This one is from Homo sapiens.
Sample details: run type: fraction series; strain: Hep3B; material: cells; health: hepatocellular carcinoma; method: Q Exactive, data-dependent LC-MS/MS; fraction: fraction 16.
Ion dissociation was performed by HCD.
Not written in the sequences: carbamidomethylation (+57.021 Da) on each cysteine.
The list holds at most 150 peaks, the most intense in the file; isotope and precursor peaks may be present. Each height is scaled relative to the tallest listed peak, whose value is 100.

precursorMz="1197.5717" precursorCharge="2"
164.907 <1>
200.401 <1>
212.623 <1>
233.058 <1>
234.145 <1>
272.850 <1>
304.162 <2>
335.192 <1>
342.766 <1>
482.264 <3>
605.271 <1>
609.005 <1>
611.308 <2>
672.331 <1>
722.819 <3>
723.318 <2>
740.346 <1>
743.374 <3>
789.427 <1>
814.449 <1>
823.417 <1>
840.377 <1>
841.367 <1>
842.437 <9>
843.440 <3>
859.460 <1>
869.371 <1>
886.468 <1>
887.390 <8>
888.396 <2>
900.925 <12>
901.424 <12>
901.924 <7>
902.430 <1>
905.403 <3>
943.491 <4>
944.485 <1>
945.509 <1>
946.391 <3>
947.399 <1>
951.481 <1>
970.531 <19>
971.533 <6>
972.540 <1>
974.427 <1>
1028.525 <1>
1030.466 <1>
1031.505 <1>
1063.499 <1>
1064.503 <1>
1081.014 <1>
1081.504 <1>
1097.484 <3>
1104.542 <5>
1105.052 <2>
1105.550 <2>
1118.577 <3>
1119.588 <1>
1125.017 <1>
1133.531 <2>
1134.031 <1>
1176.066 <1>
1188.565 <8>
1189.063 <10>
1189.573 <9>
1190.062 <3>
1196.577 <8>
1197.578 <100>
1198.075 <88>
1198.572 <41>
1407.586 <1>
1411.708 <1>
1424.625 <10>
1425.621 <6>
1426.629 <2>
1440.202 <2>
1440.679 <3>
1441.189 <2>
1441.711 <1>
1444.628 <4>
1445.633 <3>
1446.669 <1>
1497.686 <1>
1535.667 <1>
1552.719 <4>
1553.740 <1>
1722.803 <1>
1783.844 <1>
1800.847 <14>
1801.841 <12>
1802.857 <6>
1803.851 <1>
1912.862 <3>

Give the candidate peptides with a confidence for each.
1. ADRETVAVKPTENNEEEFTSK 99%

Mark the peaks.
234.145 y2, 335.192 y3, 482.264 y4, 611.308 y5, 672.331 b6, 740.346 y6, 743.374 b7, 842.437 b8, 843.440 b8 M+1, 970.531 b9, 971.533 b9 M+1, 972.540 b9 M+2, 1030.466 b18++, 1081.014 b19++, 1097.484 y9, 1104.542 y19++, 1105.052 y19++ M+1, 1105.550 y19++ M+2, 1188.565 precursor-H2O++, 1189.063 precursor-H2O++ M+1, 1189.573 precursor-H2O++ M+2, 1197.578 precursor++, 1198.075 precursor++ M+1, 1198.572 precursor++ M+2, 1407.586 y12-NH3, 1411.708 b13, 1424.625 y12, 1425.621 y12 M+1, 1426.629 y12 M+2, 1535.667 y13-NH3, 1552.719 y13, 1722.803 y15, 1783.844 b16, 1912.862 b17

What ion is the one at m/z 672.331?
The annotation at m/z 672.331 is b6, which stands for the first 6 residues (ADRETV), charge 1+.

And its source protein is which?
Eukaryotic translation initiation factor 5B (EIF5B, O60841), residues 74 to 94.

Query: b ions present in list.
b6, b7, b8, b9, b13, b16, b17, b18 and b19.